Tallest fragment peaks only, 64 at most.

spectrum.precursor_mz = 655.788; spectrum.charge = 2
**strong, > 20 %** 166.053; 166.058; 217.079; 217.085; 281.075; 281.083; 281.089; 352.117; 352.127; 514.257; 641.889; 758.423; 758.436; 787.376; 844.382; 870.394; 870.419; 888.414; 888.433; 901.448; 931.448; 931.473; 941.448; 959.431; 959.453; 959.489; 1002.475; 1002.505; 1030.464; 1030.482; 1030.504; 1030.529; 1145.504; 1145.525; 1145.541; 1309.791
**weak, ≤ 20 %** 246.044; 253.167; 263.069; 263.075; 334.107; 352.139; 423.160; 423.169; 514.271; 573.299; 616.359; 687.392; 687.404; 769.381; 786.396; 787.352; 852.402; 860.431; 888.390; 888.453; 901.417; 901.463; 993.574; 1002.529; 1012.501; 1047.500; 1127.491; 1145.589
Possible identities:
- EDLRSWTAADM[Oxidation], 0.99
PTMs: oxidation on M11; Molecular formula: C54H83N15O21S; Calculated monoisotopic mass: 1309.5609 Da; Explained intensity: 37%; Bonds covered: 6 of 10
Identified fragments: 1030.504 -> b9, 959.453 -> b8, 888.414 -> b7, 870.419 -> b7-H2O, 281.083 -> y2, 352.117 -> y3, 787.376 -> b6, 1145.525 -> b10, 166.053 -> y1, 1002.505 -> a9, 941.448 -> b8-H2O, 514.257 -> b4, 217.079 -> a2, 1127.491 -> b10-H2O, 263.069 -> y2-H2O, 1012.501 -> b9-H2O, 423.160 -> y4, 334.107 -> y3-H2O, 860.431 -> a7

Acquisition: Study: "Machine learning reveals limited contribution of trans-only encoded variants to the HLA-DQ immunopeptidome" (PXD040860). The biological source of the sample is Homo sapiens. Sample details: run type: fraction series; strain: IHW09084; material: HLA-homozygous B lymphoblastoid cells; medium: RPMI with 15% fetal bovine serum and sodium pyruvate; extract: HLA-DQ-bound peptides (SPVL3 antibody affinity eluate); fraction: RP-HPLC fraction 21. The experiment did not involve protease digestion of the sample. Spectra from TripleTOF 5600.